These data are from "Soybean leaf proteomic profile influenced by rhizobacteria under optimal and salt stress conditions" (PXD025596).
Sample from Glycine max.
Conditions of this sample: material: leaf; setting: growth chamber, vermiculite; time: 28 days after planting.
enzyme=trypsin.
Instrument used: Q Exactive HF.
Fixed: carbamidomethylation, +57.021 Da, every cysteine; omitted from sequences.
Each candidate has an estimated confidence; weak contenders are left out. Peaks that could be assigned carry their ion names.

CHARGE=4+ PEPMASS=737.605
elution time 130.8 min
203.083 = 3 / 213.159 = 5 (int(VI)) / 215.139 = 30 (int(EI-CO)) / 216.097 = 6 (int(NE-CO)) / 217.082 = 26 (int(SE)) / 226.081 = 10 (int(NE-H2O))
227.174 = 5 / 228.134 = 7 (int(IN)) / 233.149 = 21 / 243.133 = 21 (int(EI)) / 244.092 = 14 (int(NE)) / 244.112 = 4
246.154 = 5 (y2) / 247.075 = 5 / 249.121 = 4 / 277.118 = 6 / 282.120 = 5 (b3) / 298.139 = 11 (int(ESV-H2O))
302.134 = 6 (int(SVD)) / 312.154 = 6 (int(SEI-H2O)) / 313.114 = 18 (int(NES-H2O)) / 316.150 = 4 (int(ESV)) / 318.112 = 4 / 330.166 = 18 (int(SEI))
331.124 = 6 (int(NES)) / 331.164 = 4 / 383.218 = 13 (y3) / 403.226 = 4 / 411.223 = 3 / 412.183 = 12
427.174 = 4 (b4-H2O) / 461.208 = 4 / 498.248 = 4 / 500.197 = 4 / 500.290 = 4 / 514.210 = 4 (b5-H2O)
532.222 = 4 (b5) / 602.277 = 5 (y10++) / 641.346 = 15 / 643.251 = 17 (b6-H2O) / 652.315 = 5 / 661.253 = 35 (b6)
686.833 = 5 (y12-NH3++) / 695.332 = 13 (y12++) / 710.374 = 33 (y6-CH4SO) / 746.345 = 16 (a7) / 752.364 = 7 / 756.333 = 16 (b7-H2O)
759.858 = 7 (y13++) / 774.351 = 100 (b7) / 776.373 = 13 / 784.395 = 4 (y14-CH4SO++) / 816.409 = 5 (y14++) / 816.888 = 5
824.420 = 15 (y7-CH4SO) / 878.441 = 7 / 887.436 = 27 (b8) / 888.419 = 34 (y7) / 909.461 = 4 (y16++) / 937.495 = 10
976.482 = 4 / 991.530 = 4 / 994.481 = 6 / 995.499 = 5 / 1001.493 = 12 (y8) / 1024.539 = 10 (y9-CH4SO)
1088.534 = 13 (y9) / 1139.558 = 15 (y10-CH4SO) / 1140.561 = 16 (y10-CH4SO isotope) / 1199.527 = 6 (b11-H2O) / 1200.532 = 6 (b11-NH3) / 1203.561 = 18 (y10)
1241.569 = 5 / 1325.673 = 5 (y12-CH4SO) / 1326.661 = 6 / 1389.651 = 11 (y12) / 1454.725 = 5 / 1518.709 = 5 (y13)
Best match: GHSYSEIINESVIESVDSLNPFM[Oxidation]HAR
Reliability: 0.99
Calculated monoisotopic mass: 2946.3818 Da
Neutral mass: 2946.391 Da
Residues whose order the peaks leave open: G1-S3, Y4-S5, N9-E10, S11-V12, S15-V16, N20-M23, A25-R26